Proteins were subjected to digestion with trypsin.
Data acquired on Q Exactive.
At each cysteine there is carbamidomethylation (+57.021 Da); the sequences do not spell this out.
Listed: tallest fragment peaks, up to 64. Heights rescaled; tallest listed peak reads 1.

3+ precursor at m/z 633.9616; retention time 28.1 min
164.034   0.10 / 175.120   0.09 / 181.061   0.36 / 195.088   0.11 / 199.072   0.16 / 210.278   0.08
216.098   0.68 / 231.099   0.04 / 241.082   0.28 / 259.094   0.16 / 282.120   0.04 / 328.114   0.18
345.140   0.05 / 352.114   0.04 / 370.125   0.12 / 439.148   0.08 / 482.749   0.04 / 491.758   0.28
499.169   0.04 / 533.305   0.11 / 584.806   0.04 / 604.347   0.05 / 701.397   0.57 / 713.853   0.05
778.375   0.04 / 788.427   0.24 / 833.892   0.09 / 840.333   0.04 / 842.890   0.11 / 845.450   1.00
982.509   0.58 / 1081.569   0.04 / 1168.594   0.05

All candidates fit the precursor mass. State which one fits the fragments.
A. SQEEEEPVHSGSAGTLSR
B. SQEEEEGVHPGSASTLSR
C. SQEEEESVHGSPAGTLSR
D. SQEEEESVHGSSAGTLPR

Answer: C
The b and y ions that match come to 10 for A, 8 for B, 16 for C and 14 for D.

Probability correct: 0.99
Ions assigned: 175.12 y1 +R, 533.31 y5, 604.35 y6 +A, 701.40 y7 +P, 788.43 y8 +S, 845.45 y9 +G, 982.51 y10 +H, 491.76 y10++, 1081.57 y11 +V, 1168.59 y12 +S, 584.81 y12++, 713.85 y14++ +EE, 778.38 y15++ +E, 842.89 y16++ +E, 216.10 b2 +SQ, 345.14 b3 +E, 482.75 y10-H2O++, 833.89 y16-H2O++, 199.07 b2-NH3, 328.11 b3-NH3, 195.09 internal HG, 231.10 internal EE-CO, 241.08 internal EE-H2O, 259.09 internal EE, 282.12 internal HGS